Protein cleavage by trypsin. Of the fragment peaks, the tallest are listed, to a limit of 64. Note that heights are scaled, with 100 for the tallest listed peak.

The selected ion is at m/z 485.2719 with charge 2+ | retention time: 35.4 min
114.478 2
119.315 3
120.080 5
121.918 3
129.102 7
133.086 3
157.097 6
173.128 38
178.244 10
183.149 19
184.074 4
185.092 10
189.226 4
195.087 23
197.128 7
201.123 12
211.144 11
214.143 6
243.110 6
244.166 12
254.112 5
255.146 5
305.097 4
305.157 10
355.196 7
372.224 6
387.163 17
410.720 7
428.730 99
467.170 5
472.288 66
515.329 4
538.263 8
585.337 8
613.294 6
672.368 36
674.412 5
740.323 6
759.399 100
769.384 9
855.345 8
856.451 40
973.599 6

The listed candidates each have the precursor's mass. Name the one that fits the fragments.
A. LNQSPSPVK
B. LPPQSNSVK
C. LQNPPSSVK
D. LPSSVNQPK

D.

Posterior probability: 99%
Fragment ions:
759.399 → y7
428.730 → y8(2+)
856.451 → y8
672.368 → y6
183.149 → a2
244.166 → y2
211.144 → b2
185.092 → internal PS
585.337 → y5
129.102 → y1-H2O
355.196 → y3-NH3
243.110 → internal NQ
157.097 → internal PS-CO
372.224 → y3
613.294 → internal PSSVNQ